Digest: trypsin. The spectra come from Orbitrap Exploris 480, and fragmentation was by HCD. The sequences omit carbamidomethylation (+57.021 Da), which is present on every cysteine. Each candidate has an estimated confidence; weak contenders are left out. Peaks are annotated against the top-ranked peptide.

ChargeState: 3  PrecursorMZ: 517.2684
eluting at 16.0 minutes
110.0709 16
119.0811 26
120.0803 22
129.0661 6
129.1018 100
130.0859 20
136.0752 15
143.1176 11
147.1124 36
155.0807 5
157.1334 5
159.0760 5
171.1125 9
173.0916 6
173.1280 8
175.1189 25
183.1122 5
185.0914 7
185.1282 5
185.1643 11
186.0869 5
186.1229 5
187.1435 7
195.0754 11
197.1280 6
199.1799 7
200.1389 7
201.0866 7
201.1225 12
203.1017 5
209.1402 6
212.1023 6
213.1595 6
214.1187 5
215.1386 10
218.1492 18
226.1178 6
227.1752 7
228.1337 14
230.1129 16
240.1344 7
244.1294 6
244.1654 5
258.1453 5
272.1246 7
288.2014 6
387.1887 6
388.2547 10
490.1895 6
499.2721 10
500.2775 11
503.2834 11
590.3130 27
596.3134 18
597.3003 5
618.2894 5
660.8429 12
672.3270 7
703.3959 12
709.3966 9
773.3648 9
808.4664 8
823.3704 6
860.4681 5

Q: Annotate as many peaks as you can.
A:
129.1018	y1-H2O
130.0859	y1-NH3
147.1124	y1
200.1389	y2-H2O
201.1225	y2-NH3
212.1023	b2-H2O
218.1492	y2
230.1129	b2
388.2547	y4
503.2834	y5
590.3130	y6
660.8429	y12(2+)
703.3959	y7

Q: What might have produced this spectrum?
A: TQKDMDKLSN[Deamidated]GLAK
Probability correct: 0.98

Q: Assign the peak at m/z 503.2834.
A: At m/z 503.2834 the ion is y5, which denotes the last 5 residues (NGLAK), charge 1+.

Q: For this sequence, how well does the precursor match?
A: Taking 517.2679 as the calculated m/z, the error equals +1.0 ppm.